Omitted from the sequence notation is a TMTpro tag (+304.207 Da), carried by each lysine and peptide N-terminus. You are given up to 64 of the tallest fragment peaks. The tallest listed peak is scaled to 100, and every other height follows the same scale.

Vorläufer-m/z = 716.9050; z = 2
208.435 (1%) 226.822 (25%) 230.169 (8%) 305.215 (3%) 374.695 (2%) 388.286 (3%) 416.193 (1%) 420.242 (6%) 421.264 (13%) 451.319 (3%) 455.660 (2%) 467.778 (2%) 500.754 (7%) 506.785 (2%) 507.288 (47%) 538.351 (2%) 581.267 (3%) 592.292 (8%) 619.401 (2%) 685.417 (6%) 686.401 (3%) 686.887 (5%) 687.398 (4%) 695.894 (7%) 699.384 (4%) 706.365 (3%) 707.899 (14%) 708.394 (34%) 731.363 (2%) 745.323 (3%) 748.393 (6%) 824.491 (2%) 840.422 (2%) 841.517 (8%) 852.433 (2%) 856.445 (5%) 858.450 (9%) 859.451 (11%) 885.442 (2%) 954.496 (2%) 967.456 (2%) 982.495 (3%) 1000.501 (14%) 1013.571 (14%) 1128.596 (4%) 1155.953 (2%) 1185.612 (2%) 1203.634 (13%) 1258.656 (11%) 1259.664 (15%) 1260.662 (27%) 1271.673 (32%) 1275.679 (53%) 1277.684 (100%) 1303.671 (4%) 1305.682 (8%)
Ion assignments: y1 (451.319), y2 (538.351), y3 (685.417), y4 (841.517), y4++ (421.264), y6 (1013.571), y6++ (507.288), b1 (420.242), b3 (592.292), b4 (748.393), b4++ (374.695), b6 (982.495), y4-NH3 (824.491), b4-NH3 (731.363), a6 (954.496), prec-H2O++ (707.899), prec-NH3++ (708.394), intact tag (305.215)
Top candidate: DGDRFSK (confidence 0.95)
Elemental formula: C50[13C]14H103N13[15N]4O19; Precursor mass error: -0.9 ppm; Explained intensity: 30%; Bond coverage: 5 of 6; Neutral mass: 1431.795 Da; Order not shown by the fragments: G2-D3

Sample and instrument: Digestion: trypsin. Acquired on Orbitrap Fusion Lumos.